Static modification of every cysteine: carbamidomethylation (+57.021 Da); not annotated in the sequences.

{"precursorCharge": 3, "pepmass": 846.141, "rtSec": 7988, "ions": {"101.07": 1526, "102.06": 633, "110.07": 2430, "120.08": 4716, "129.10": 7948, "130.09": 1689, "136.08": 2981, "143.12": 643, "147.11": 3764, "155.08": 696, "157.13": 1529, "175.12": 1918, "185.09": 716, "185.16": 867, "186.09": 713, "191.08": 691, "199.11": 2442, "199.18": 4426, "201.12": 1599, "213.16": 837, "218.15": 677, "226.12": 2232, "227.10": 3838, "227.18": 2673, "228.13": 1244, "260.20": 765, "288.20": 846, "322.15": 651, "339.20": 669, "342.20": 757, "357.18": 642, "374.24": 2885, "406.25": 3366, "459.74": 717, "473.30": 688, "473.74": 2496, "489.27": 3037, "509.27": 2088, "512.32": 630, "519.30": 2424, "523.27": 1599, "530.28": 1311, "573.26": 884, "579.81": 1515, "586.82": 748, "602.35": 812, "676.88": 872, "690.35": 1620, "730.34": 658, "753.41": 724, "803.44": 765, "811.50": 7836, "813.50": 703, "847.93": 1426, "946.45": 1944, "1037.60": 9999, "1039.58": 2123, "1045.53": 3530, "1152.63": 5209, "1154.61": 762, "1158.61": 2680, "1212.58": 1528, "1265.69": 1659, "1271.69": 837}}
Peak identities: 147.11 y_1 +K, 218.15 y_2 +A, 473.30 y_5 +AAL, 811.50 y_8 +PQI, 406.25 y_8^2+, 1037.60 y_10 +PE, 519.30 y_10^2+, 1152.63 y_11 +D, 1265.69 y_12 +I, 512.32 b_5, 946.45 b_9, 473.74 b_9^2+, 1045.53 b_10 +V, 523.27 b_10^2+, 1158.61 b_11 +L, 579.81 b_11^2+, 1271.69 b_12 +L, 129.10 y_1-18, 130.09 y_1-17, 201.12 y_2-17, 185.16 VL-28 internal, 186.09 GQ internal, 199.11 PE-28 internal, 199.18 LL-28 internal, 213.16 VL internal, 226.12 PQ internal, 227.10 PE internal, 227.18 LL internal, 228.13 QV internal, 339.20 PQI internal, 342.20 LID internal, 101.07 Q immonium, 102.06 E immonium
Peptide call: VKGQVSEM[Oxidation]AVLLIDPEPQIAALAK
Certainty: probable, 90%
PTMs: oxidation on M8
Formula: C113H194N28O35S
Calculated mass: 2535.3982 Da
Cleavages seen: 11 of 23
Source protein: Condensin complex subunit 1 (NCAPD2, Q15021)
Taxon: Homo sapiens
Residues whose order the peaks leave open: V1-V5, S6-A9, P15-E16, P17-I19, A20-L22

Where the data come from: Taxonomy: Homo sapiens. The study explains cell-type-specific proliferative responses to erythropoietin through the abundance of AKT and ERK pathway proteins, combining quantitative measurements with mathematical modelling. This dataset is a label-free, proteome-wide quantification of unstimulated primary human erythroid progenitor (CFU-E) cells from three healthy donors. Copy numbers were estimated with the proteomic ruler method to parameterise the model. The sample: strain: primary erythroid progenitor (CFU-E) cells; material: whole cell lysate; clinical group: healthy donor; treatment: unstimulated, growth factor deprived; method: label-free LC-MS/MS, Q Exactive. The protease here was trypsin. MS/MS fragmentation: HCD.